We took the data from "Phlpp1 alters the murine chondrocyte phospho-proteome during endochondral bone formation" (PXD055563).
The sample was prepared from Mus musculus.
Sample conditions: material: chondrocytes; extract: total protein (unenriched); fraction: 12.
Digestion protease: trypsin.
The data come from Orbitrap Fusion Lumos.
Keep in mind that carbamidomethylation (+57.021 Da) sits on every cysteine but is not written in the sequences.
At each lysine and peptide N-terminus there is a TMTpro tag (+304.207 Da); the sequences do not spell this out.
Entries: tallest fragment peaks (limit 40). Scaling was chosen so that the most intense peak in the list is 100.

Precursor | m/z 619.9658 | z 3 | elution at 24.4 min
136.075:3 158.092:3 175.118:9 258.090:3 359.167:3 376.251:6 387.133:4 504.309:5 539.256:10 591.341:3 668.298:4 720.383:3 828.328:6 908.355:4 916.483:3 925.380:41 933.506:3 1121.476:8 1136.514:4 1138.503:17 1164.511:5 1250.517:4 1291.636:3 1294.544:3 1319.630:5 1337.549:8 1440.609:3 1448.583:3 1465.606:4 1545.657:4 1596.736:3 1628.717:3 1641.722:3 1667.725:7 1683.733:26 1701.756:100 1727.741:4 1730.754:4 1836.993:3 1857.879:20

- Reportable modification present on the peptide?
  None.

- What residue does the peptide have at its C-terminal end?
  Arginine, symbol R.

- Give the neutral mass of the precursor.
  The expression (m/z − 1.00728) × 3 evaluates to 1856.876 Da.

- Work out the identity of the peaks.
  175.118 y1 +R, 539.256 y4 +YNS, 668.298 y5 +E, 828.328 y6 +C, 925.380 y7 +P, 1138.503 y9 +GR, 376.251 b1 +A, 504.309 b2 +Q, 591.341 b3 +S, 720.383 b4 +E, 933.506 b6 +GR, 1319.630 b9 +PCE, 1596.736 b11 +YN, 158.092 y1-17, 359.167 y3-17, 908.355 y7-17, 1121.476 y9-17, 1250.517 y10-17, 1337.549 y11-17, 1465.606 y12-17, 916.483 b6-17, 1291.636 a9, 1857.879 precursor, 258.090 internal PC, 387.133 internal PCE, 136.075 imm. Y

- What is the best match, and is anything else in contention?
  AQSEGRPCEYNSR
Reliability: 0.99

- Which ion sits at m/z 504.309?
  The peak at m/z 504.309 is assigned to b2, which represents the first 2 residues (AQ), charge 1+.

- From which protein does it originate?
  CCN family member 1 (Ccn1, P18406), residues 93 to 105.